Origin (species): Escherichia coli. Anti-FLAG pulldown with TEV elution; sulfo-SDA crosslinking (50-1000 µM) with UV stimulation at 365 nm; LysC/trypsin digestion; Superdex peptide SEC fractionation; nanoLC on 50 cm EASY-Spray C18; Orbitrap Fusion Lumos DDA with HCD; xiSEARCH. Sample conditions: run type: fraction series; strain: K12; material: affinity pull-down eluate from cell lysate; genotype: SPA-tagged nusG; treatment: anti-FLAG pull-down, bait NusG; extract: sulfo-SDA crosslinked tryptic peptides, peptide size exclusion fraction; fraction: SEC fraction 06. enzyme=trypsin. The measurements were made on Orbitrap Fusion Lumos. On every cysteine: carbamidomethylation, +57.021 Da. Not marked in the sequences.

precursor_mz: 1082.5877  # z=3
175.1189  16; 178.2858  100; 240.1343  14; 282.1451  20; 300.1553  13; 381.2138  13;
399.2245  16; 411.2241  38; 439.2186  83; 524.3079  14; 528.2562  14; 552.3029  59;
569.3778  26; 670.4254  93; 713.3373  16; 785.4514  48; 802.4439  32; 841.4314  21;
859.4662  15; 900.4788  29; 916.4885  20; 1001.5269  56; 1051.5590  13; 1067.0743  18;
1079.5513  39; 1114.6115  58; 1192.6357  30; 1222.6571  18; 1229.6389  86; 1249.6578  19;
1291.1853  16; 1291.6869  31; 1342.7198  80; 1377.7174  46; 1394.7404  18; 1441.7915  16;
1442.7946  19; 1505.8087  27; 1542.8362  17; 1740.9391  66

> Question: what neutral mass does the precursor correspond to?
M = (m/z − 1.00728) × 3 = 3244.741 Da.

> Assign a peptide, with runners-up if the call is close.
(-17.03)-QVDLIIHGGYLGQKPTTVIDLTDDTPVVVR (0.99)

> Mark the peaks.
175.1189 → y1
282.1451 → int PTT-H2O
300.1553 → int PTT
399.2245 → int PTTV
411.2241 → a4
439.2186 → b4
524.3079 → a5
552.3029 → b5
569.3778 → y5
670.4254 → y6
785.4514 → y7
802.4439 → b7
859.4662 → b8
900.4788 → y8
916.4885 → b9
1001.5269 → y9
1051.5590 → a10
1079.5513 → b10
1114.6115 → y10
1192.6357 → b11
1222.6571 → y23++
1229.6389 → y11
1249.6578 → b12
1291.1853 → y24++
1291.6869 → y24++ isotope
1342.7198 → y12
1377.7174 → b13
1441.7915 → y13
1442.7946 → y13 isotope
1505.8087 → b14
1542.8362 → y14
1740.9391 → y16

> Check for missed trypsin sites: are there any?
It has none.

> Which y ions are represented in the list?
y1, y5, y6, y7, y8, y9, y10, y11, y12, y13, y14, y16, y23 and y24.

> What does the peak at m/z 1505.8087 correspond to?
m/z: 1505.8087 | Ion: b14 | Description: the first 14 residues (QVDLIIHGGYLGQK), charge 1+